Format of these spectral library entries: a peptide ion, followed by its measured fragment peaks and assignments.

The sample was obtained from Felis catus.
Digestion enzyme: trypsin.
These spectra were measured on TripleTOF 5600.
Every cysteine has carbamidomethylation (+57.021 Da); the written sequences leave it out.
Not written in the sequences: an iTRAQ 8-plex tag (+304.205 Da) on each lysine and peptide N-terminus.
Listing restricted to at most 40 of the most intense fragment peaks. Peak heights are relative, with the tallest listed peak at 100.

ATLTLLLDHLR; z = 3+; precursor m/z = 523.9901
• "110.071","34" Imm-H
• "147.111","22"
• "175.118","46" y1
• "187.143","22"
• "201.186","17"
• "203.186","22"
• "223.157","19"
• "225.108","24"
• "251.158","17"
• "288.204","24" y2
• "305.213","18"
• "305.215","19" intact tag
• "366.180","28" internal-LDH
• "376.252","67" b1
• "408.240","24" y3-NH3
• "418.294","33"
• "425.264","100" y3
• "425.287","17"
• "433.263","28"
• "459.282","63" b2-H2O
• "477.284","59"
• "477.312","46"
• "479.255","17"
• "540.278","24"
• "572.358","17"
• "590.372","48" b3
• "590.398","28"
• "592.356","16"
• "646.434","22"
• "647.420","22"
• "653.350","26"
• "653.381","84" y5
• "673.410","56" b4-H2O
• "673.434","26"
• "691.423","28" b4
• "748.443","16" y6-H2O
• "766.436","19"
• "766.474","76" y6
• "879.548","34" y7
• "980.599","28" y8
Confidence: 0.99